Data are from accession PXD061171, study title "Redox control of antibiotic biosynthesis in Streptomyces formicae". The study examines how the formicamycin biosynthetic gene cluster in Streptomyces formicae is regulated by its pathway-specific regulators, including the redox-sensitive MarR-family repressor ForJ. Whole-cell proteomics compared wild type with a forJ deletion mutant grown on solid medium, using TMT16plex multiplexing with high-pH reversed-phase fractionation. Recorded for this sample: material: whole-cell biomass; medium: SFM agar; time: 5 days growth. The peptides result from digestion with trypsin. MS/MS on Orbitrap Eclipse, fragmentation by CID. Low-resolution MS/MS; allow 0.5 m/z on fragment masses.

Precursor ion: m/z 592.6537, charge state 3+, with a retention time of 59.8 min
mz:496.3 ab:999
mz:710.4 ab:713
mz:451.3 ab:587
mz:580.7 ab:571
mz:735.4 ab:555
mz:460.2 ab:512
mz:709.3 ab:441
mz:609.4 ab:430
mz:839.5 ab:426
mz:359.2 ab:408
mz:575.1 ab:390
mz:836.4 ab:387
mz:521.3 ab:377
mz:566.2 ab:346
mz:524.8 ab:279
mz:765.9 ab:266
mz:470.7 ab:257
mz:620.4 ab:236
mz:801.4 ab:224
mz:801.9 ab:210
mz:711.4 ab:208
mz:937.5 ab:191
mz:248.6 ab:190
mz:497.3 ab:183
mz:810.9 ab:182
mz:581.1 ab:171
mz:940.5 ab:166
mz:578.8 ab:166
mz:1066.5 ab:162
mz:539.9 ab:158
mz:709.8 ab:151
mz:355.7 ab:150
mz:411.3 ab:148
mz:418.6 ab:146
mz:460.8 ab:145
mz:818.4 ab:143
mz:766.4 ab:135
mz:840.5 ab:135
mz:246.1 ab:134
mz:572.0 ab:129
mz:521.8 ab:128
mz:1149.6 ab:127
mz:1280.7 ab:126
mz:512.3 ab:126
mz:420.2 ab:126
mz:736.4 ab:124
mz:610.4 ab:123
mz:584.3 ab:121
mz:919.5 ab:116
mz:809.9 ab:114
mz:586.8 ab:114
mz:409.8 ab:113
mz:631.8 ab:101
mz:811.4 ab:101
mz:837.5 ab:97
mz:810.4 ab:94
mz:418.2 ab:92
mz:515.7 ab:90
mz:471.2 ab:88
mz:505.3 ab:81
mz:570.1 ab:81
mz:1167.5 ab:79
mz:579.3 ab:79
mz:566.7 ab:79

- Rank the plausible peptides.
  [TMTpro]-LSDDTTETIHLAR 0.99

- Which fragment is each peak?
  496.3 y4
710.4 y6
735.4 b4
460.2 b6-H2O(2+)
709.3 b10(2+)
609.4 y5
839.5 y7
359.2 y3
836.4 b5
521.3 y9(2+)
524.8 b7-H2O(2+)
765.9 b11(2+)
470.7 y8(2+)
620.4 b3
801.4 b12(2+)
711.4 y6 13C
937.5 b6
248.6 y4(2+)
497.3 y4 13C
940.5 y8
578.8 y10(2+)
1066.5 b7
355.7 y6(2+)
411.3 y7-H2O(2+)
818.4 b5-H2O
840.5 y7 13C
246.1 y2
1149.6 b8-H2O
1280.7 b9
420.2 y7(2+)
736.4 b4 13C
610.4 y5 13C
584.3 b8(2+)
586.8 p-H2O(3+)
631.8 b9-H2O(2+)
837.5 b5 13C
505.3 b2
1167.5 b8